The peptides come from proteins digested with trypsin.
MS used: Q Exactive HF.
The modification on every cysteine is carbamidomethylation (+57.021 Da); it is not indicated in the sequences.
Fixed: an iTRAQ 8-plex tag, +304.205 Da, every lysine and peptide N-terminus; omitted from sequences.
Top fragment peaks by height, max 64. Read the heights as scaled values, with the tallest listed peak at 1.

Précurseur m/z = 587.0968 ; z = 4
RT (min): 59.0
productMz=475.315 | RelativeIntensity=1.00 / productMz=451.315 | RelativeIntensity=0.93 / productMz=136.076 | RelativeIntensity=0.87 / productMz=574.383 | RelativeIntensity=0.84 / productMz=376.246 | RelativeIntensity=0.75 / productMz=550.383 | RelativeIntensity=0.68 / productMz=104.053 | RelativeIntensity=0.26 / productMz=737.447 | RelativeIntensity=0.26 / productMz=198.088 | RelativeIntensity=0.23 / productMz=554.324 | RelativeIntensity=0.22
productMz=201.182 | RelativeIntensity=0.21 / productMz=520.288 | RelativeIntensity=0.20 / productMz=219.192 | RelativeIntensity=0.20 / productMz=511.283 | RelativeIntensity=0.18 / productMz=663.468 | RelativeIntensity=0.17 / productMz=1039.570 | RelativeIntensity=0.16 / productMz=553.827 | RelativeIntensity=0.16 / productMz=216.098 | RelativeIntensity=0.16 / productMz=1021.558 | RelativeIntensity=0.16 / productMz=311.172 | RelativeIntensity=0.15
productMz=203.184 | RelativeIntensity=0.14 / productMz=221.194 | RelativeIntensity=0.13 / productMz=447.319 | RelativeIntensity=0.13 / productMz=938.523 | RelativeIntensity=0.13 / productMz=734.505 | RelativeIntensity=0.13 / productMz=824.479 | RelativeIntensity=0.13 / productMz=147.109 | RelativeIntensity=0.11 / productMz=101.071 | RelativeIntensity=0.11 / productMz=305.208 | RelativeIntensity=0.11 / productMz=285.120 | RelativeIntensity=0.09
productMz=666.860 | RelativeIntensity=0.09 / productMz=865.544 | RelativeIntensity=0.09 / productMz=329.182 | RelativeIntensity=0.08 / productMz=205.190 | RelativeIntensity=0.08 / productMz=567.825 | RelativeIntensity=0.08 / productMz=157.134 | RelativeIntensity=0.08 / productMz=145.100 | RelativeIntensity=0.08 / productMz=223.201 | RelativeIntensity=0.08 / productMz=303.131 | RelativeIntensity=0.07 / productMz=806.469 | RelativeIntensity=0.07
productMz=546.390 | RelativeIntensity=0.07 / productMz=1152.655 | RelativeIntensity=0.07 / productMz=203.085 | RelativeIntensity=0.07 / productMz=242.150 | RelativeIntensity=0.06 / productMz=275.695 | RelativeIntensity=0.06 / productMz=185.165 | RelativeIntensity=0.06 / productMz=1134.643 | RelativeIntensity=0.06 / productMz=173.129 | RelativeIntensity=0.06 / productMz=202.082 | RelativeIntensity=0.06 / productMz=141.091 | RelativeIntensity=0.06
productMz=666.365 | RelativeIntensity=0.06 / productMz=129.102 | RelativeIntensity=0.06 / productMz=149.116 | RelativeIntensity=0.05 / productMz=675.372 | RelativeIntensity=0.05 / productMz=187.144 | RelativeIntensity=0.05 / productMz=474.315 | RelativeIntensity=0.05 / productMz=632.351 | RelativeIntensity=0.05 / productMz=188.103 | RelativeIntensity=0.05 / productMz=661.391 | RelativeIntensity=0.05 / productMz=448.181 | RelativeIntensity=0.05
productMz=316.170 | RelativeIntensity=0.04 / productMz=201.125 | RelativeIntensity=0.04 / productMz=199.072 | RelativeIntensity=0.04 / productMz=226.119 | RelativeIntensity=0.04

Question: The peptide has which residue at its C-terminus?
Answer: K = lysine.

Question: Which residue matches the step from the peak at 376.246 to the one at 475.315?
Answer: They sit 99.069 apart, and that matches valine (V) (residue mass 99.068).

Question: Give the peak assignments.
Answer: 475.315 (b2), 451.315 (y1), 136.076 (imm Y), 574.383 (b3), 376.246 (b1), 550.383 (y2), 104.053 (imm M), 737.447 (b4), 198.088 (internal-NT-H2O), 663.468 (y3), 1039.570 (b7), 216.098 (internal-NT), 1021.558 (b7-H2O), 311.172 (internal-NTI-H2O), 447.319 (a2), 938.523 (b6), 734.505 (y4), 824.479 (b5), 101.071 (imm Q), 285.120 (internal-SNT-H2O), 865.544 (y5), 329.182 (internal-NTI), 303.131 (internal-SNT), 806.469 (b5-H2O), 546.390 (a3), 1152.655 (b8), 203.085 (internal-MA), 242.150 (internal-IQ), 275.695 (y2^2), 1134.643 (b8-H2O), 202.082 (internal-SN), 188.103 (internal-NT-CO)

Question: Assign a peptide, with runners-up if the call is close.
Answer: AVVYSNTIQSIMAIVK
Chance of being right: 99%
Not ruled out: n/a